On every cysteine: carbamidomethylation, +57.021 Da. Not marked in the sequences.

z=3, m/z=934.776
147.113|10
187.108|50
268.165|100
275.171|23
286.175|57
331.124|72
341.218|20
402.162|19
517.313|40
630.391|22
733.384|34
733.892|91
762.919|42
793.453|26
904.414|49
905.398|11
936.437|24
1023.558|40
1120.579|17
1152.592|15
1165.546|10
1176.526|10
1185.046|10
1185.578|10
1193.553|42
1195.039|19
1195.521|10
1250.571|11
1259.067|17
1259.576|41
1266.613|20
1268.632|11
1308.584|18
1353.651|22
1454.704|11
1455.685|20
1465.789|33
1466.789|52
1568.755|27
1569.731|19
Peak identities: {"1023.56": "y8", "1152.59": "y9 +E", "1353.65": "y11 +SN", "1454.70": "y12 +T", "1568.76": "y13 +N", "1193.55": "y21(2+)", "1259.07": "y22(2+) +M", "1308.58": "y23(2+) +V", "187.11": "b2 +VS", "286.18": "b3 +V", "905.40": "b9", "1185.05": "y21-NH3(2+)", "1250.57": "y22-NH3(2+)", "268.17": "b3-H2O", "1259.58": "y22(2+) M+1"}
Peptide call: VSVMGTDQSESINTSNETEYLKQ(deam)KI
Certainty: 0.90
PTMs: deamidation on Q23
Calculated mass: 2801.3277 Da
Matched intensity: 40%
Cleavages seen: 9 of 24
From protein: CDK5 regulatory subunit-associated protein 2 (CDK5RAP2, Q96SN8)
Protein's organism: Homo sapiens

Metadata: The sample under study is from Homo sapiens. Sample details: extract: K-GG peptide immunoprecipitation; dose: 10 mg protein input. Fragmented by HCD.